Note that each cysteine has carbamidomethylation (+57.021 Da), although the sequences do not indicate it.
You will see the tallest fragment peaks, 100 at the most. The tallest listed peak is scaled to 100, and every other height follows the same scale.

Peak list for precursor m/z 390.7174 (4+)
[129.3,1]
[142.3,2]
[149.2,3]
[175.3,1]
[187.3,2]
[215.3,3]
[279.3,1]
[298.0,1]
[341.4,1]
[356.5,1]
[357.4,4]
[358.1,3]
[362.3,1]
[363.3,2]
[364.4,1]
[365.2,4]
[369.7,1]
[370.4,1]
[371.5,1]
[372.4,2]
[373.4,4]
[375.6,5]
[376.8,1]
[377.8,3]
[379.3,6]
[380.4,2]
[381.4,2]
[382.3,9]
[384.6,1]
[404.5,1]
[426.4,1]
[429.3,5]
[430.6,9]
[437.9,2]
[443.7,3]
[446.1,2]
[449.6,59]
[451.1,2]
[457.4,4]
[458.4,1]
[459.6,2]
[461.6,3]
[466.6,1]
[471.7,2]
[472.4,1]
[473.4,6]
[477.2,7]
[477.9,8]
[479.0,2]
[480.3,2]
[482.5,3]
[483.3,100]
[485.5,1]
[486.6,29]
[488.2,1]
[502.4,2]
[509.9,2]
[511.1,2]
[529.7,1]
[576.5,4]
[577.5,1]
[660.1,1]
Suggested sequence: ITGHMVHNLKPGQK
Estimated probability: 0.95
Mods: none | Elemental formula: C68H114N22O18S | Mass error: +0.2 ppm | Explained intensity: 52% | Observed mass: 1558.840 Da | Stretches of unproven order: V6-K10, P11-K14
Identified fragments:
y4 429.3
y9^2 511.1
y10^2 576.5
y11^3 430.6
y12^3 449.6
y13^3 483.3

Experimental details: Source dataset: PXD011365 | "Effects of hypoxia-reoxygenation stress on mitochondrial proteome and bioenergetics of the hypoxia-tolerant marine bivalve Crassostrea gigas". The sample was prepared from Magallana gigas. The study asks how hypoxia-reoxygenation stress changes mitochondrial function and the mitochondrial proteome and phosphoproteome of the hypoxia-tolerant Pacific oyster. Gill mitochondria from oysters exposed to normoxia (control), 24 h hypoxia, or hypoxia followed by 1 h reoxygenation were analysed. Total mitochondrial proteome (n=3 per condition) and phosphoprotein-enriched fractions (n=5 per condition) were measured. Recorded for this sample: material: gill mitochondria; extract: phosphoprotein-enriched mitochondrial proteins. Proteins were proteolysed with trypsin. MS2 resolution: low (0.5 m/z tolerance).